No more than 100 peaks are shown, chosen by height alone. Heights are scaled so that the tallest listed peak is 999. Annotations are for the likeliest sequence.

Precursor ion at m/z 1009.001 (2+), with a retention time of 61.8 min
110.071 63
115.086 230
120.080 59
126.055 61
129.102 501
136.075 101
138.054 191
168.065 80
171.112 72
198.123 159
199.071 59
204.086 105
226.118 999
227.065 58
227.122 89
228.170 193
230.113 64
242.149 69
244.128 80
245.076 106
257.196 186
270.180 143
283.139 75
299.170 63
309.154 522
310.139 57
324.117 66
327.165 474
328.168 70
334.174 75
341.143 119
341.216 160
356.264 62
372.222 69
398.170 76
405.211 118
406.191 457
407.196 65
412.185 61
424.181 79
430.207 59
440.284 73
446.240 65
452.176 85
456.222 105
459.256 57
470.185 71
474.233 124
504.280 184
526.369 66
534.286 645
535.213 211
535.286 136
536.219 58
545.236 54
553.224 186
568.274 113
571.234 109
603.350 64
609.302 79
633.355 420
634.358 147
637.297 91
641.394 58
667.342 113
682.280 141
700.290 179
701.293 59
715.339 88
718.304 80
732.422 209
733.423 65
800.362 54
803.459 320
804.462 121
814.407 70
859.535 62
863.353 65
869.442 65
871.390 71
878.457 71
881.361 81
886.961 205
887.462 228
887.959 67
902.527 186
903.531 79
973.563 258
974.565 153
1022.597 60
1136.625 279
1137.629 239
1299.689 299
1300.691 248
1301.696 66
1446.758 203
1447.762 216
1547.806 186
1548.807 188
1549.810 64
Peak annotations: 406.191 [y4], 534.286 [y5 +K], 633.355 [y6 +V], 732.422 [y7 +V], 803.459 [y8 +A], 902.527 [y9 +V], 973.563 [y10 +A], 1136.625 [y11 +Y], 1299.689 [y12 +Y], 1446.758 [y13 +F], 1547.806 [y14 +T], 886.961 [y16++ +PQ], 245.076 [b2 +ED], 470.185 [b4 +PQ], 571.234 [b5 +T], 718.304 [b6 +F], 881.361 [b7 +Y], 227.065 [b2-H2O], 324.117 [b3-H2O], 452.176 [b4-H2O], 553.224 [b5-H2O], 700.290 [b6-H2O], 863.353 [b7-H2O], 242.149 [internal AVA], 270.180 [internal VAV], 309.154 [internal PQT-H2O], 327.165 [internal PQT], 334.174 [internal YAV], 341.143 [internal DPQ], 341.216 [internal AVAV], 356.264 [internal VKK], 372.222 [internal KKD], 398.170 [internal YYA], 405.211 [internal YAVA], 412.185 [internal TFY], 459.256 [internal KKDS], 474.233 [internal PQTF], 545.236 [internal FYYA], 637.297 [internal PQTFY], 800.362 [internal PQTFYY], 120.080 [Imm-F], 136.075 [Imm-Y], 328.168 [internal PQT iso1], 407.196 [y4 iso1], 535.286 [y5 iso1], 634.358 [y6 iso1], 701.293 [b6-H2O iso1], 733.423 [y7 iso1], 804.462 [y8 iso1], 887.462 [y16++ iso1], 887.959 [y16++ iso2], 903.531 [y9 iso1], 974.565 [y10 iso1], 1137.629 [y11 iso1], 1300.691 [y12 iso1], 1301.696 [y12 iso2], 1447.762 [y13 iso1], 1548.807 [y14 iso1], 1549.810 [y14 iso2]
Proposed sequence: EDPQTFYYAVAVVKKDSG (confident)
Modifications: none
Molecular formula: C92H137N21O30
Backbone bonds with an ion: 12 of 17
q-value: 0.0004
Taxon: Homo sapiens

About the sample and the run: The specimen is from Homo sapiens. HLA class I (W6/32) and class II (Tü39, L243) peptide complexes immunoaffinity purified from tissue; peptides analysed by reversed-phase nanoLC-MS/MS on LTQ Orbitrap, five technical replicates per sample; Proteome Discoverer search, unspecific cleavage, 5% FDR. Conditions of this sample: material: tumor tissue; clinical group: clear cell renal cell carcinoma; extract: HLA class II peptides (Tü39 and L243 immunoprecipitation). Digestion: none; peptides measured without protease treatment. Recorded with HCD fragmentation (instrument: LTQ Orbitrap).